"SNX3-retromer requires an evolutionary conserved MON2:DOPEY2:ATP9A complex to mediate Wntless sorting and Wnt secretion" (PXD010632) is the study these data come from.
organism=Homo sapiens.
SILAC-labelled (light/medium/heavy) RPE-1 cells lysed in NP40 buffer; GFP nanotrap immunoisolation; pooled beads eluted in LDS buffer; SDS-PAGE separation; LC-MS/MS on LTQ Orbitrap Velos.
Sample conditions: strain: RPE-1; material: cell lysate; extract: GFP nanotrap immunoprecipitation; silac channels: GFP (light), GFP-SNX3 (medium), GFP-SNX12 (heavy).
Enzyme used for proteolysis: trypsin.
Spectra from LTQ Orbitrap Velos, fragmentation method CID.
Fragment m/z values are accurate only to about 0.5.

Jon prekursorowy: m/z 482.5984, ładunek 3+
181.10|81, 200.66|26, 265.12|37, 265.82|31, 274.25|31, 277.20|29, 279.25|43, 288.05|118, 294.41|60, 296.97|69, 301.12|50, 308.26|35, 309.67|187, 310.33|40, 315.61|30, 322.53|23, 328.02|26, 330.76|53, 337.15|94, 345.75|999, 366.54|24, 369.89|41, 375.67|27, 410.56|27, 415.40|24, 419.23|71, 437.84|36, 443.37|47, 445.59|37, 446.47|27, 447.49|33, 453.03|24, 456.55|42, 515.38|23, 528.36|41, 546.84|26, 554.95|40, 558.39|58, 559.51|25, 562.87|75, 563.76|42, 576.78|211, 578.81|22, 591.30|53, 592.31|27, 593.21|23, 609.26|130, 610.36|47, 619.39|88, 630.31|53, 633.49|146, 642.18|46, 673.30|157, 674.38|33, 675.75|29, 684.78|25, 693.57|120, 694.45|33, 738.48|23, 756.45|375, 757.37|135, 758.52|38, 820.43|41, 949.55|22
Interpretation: R[+6.0201]R[+6.0201]YSDFEWLR[+6.0201]
Confidence: 99%
Competing matches: none in contention
Chemical formula: C47[13C]18H94N20O17
Calculated mass: 1444.7710 Da
From protein: Sorting nexin-3 (SNX3, O60493)
Taxon: Homo sapiens
Precursor neutral mass: 1444.773 Da
Order not shown by the fragments: R1-S4, E7-W8
Ion assignments:
181.10 y1+
288.05 b4++
308.26 b2-NH3+
337.15 b5-NH3++ or b5-H2O++
345.75 b5++
419.23 b6++
576.78 b8++
591.30 y4-H2O+
609.26 y4+
610.36 y4+ iso1
633.49 b9++ or y9-H2O++
673.30 b5-NH3+
674.38 b5-NH3+ iso1
756.45 y5+
757.37 y5+ iso1